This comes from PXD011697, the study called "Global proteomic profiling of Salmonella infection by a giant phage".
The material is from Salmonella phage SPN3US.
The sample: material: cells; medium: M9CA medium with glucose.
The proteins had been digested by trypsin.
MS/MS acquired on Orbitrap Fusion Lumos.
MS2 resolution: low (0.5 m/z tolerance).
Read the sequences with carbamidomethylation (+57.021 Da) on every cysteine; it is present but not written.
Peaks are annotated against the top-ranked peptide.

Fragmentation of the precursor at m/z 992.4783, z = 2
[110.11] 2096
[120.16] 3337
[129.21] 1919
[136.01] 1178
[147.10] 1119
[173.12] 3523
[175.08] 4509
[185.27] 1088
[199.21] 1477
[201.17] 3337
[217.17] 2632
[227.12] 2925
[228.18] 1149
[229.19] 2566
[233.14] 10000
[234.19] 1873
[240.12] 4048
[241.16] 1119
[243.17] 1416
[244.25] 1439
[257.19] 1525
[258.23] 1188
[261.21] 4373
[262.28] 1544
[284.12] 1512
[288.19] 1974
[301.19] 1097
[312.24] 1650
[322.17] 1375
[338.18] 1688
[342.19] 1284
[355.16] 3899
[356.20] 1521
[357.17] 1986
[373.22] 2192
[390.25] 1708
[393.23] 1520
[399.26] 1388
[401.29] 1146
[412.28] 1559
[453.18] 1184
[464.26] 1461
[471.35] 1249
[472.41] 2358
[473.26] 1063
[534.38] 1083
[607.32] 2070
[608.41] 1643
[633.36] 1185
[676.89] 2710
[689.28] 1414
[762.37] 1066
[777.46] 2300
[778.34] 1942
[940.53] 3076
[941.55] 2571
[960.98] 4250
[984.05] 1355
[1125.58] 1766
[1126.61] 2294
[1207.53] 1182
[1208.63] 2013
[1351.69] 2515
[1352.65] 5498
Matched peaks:
ion	m/z
y1 +R	175.08
y2 +F	322.17
y3 +A	393.23
y4 +A	464.26
y5 +E[Methyl]	607.32
y7 +GL	777.46
y8 +Y	940.53
y10 +GQ	1125.58
y12 +PE	1351.69
b2 +FI	261.21
b3 +E	390.25
b5 +QD	633.36
b10	1207.53
b2-18	243.17
a2	233.14
imm(Y)	136.01
Best match: FIEQDPEGQYGLE[Methyl]AAFR
Reliability: 90%
PTMs: methylation on E13; Calculated mass: 1982.9374 Da; Precursor mass error: +2.3 ppm; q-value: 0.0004; Observed mass: 1982.942 Da; Order not fixed by the main ion series: F1-I2, Q4-D5, P6-E7, G8-Q9, G11-L12